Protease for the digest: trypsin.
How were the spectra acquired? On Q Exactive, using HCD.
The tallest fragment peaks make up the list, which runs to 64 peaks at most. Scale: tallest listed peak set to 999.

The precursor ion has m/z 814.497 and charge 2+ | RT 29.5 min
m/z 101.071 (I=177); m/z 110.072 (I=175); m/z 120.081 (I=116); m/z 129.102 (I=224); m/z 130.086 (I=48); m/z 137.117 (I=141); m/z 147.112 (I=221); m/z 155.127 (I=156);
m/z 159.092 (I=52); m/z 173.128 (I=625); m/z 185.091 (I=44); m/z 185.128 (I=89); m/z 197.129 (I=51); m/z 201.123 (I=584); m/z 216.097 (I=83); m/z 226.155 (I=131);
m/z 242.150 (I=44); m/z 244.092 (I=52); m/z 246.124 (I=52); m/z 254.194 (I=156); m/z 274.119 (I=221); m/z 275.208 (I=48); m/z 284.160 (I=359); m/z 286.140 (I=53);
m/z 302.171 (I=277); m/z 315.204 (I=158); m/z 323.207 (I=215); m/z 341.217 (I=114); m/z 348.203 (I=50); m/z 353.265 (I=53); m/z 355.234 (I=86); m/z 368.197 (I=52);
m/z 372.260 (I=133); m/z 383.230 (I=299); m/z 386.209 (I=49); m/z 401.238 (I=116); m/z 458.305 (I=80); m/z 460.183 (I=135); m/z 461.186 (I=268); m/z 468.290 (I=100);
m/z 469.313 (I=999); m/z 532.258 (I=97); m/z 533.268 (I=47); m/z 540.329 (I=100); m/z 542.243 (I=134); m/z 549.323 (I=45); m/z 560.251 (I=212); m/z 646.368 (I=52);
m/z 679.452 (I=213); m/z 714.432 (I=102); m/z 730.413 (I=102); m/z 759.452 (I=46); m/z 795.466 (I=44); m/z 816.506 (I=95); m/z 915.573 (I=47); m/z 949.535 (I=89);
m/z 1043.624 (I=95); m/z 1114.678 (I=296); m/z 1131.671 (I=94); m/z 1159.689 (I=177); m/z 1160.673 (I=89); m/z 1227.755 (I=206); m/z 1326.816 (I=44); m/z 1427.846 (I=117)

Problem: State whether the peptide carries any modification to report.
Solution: No modification to report.

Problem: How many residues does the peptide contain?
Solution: The peptide is 15 residues long.

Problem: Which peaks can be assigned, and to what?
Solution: Imm-Q (101.07) | Imm-H (110.07) | y_1-18 (129.10) | y_1-17 (130.09) | y_1 (147.11) | a_2 (173.13) | internal LA (185.13) | b_2 (201.12) | internal PK (226.16) | y_2 (275.21) | b_3-18 (284.16) | b_3 (302.17) | internal PPK (323.21) | internal HPI (348.20) | y_3-17 (355.23) | y_3 (372.26) | b_4-18 (383.23) | b_4 (401.24) | y_4 (469.31) | y_10-17^2 (549.32) | y_6 (679.45) | y_13^2 (714.43) | b_8-17 (795.47) | y_7 (816.51) | y_8 (915.57) | b_9 (949.54) | y_9 (1043.62) | y_10 (1114.68) | b_11 (1159.69) | y_11 (1227.76) | y_12 (1326.82) | y_13 (1427.85)

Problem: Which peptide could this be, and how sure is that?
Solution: {"TVTVLAQVHPIPPKK": "very high"}